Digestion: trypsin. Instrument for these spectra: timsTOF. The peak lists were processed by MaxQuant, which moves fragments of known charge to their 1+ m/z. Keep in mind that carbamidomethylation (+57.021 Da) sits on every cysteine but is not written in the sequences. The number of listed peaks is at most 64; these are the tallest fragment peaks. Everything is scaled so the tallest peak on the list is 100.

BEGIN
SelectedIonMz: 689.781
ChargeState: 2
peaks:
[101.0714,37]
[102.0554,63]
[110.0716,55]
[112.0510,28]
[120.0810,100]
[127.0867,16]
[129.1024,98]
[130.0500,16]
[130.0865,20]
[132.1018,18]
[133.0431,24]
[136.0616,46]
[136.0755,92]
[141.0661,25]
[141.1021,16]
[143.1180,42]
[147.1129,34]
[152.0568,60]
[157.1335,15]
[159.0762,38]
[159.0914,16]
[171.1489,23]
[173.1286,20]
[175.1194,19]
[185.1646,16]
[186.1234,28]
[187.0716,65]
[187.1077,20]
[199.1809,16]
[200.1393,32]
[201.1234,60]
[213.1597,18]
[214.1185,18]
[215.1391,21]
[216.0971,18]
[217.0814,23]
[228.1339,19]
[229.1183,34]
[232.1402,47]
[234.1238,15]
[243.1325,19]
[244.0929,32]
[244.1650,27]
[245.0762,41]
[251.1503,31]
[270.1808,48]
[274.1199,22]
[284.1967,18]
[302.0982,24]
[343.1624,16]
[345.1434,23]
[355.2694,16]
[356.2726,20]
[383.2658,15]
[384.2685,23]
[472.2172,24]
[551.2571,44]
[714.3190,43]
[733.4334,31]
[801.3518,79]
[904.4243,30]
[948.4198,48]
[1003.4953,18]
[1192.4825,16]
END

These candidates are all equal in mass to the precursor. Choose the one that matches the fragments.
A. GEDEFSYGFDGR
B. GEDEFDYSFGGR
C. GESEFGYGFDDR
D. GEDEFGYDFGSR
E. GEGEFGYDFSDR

Answer: A (GEDEFSYGFDGR).

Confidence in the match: very high
Explained peaks:
102.0554  immonium E
120.0810  immonium F
136.0755  immonium Y
159.0762  a2+
175.1194  y1+
187.0716  b2+
232.1402  y2+
302.0982  b3+
551.2571  y5+
714.3190  y6+
801.3518  y7+
948.4198  y8+
1192.4825  y10+